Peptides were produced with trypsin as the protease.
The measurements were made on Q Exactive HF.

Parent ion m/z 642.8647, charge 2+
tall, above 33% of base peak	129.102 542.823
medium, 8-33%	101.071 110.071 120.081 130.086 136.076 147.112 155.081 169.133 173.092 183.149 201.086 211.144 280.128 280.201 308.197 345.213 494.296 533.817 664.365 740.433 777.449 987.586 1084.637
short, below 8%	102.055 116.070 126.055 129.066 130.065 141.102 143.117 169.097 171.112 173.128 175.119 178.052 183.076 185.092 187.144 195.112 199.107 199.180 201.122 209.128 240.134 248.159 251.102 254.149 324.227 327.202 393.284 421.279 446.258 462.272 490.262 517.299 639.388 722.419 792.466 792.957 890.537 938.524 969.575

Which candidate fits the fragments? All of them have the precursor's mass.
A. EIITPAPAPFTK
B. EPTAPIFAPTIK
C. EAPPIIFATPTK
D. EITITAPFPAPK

Result: C, EAPPIIFATPTK. b and y ions matched to peaks: 3 for A, 1 for B, 13 for C and 1 for D.

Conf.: very strong, 99%
Annotation:
* 102.055 = a1
* 120.081 = imm(F)
* 129.102 = y1-H2O
* 130.086 = y1-NH3
* 141.102 = AP-CO internal
* 147.112 = y1
* 169.097 = AP internal
* 171.112 = TP-CO internal
* 173.092 = a2
* 183.076 = b2-H2O
* 183.149 = PI-CO internal
* 195.112 = PP internal
* 199.107 = TP internal
* 201.086 = b2
* 211.144 = PI internal
* 248.159 = y2
* 280.128 = b3-H2O
* 308.197 = PPI internal
* 324.227 = PII internal
* 327.202 = y3-H2O
* 345.213 = y3
* 421.279 = PPII internal
* 446.258 = y4
* 490.262 = b5-H2O
* 494.296 = y9^2
* 517.299 = y5
* 533.817 = y10-H2O^2
* 542.823 = y10^2
* 639.388 = PPIIFA internal
* 664.365 = y6
* 777.449 = y7
* 890.537 = y8
* 969.575 = y9-H2O
* 987.586 = y9
* 1084.637 = y10